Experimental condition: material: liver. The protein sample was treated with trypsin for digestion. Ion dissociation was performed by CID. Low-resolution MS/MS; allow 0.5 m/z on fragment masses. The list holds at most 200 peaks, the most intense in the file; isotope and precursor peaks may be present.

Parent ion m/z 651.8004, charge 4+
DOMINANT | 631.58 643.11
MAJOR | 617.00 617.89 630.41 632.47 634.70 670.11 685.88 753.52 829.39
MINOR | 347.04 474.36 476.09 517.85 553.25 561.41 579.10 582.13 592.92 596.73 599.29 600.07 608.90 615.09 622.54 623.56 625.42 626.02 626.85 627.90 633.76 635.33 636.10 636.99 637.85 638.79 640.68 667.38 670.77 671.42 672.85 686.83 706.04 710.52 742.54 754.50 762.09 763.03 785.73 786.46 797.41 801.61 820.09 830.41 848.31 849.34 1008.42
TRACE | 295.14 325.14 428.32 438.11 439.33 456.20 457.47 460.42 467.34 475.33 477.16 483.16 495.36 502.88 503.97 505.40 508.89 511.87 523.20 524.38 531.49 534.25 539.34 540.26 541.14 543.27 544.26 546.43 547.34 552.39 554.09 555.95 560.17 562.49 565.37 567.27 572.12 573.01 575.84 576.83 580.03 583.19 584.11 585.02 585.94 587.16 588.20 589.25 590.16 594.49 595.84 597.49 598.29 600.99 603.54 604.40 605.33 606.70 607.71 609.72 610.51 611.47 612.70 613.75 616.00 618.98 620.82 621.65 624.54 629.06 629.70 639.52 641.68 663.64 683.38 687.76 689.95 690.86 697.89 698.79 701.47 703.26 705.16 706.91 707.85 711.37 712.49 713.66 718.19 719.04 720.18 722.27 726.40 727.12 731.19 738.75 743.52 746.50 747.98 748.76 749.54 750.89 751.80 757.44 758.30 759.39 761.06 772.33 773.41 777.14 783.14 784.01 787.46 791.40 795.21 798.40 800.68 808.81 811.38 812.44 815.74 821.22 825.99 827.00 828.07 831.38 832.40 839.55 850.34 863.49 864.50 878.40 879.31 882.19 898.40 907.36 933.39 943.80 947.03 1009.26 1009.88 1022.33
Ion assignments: [(347.04, "y3"), (474.36, "b8++"), (476.09, "y4"), (477.16, "y4 iso1"), (517.85, "b9++"), (561.41, "b10++"), (589.25, "y5"), (617.89, "b11++"), (667.38, "b12++"), (685.88, "y11++"), (742.54, "y12++"), (753.52, "b19+++"), (829.39, "y14++"), (878.40, "y7"), (1008.42, "b17++")]
Peptide: KEPGAYDWSSIVQH[+57.0215]AC[+57.0215]ELEGDR, tentative / KEPGAYDWSSIVQHAC[+57.0215]E[+57.0215]LEGDR, speculative